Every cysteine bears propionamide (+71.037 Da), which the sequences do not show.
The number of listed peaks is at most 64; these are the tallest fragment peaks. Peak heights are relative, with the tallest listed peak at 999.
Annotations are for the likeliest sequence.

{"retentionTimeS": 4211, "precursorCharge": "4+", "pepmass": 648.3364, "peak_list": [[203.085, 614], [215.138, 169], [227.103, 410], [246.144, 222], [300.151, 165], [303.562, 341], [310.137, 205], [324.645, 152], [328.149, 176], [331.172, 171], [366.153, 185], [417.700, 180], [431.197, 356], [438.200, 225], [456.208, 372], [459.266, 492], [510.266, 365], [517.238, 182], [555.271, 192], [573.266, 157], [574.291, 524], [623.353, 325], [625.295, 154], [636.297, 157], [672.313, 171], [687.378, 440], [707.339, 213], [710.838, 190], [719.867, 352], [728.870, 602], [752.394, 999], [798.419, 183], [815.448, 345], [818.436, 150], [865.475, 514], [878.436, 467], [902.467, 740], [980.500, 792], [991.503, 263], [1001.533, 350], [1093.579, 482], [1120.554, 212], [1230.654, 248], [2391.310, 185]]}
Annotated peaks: 246.144 (a3), 310.137 (int PET-H2O), 328.149 (int PET), 456.208 (int PETQ), 459.266 (y4), 574.291 (y5), 636.297 (b6), 687.378 (y6), 707.339 (b7), 719.867 (y13-H2O++), 728.870 (y13++), 902.467 (y8), 1001.533 (y9), 1230.654 (y11)
Candidates: {"TATYAQALQSVPETQVSQLDNGLR": 0.90}
Molecular formula: C110H180N32O40 | Calculated mass: 2589.3035 Da | Precursor mass error: +5.0 ppm | Intensity explained: 35% | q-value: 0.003 | Taxon: Bos taurus | Precursor neutral mass: 2589.316 Da | Stretches of unproven order: T1-Q6, L8-V11, P12-E13, T14-Q15, S17-Q18, N21-R24

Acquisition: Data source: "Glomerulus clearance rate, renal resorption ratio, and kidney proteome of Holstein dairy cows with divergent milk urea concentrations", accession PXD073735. Sample: Bos taurus. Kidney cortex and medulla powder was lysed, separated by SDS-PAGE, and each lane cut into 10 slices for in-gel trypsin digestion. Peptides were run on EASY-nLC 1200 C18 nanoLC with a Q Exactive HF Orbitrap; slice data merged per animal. Sample conditions: strain: German Holstein; material: kidney cortex and medulla; medium: total mixed ration, 15% crude protein. The proteins were cleaved with trypsin. Acquisition instrument: Q Exactive HF.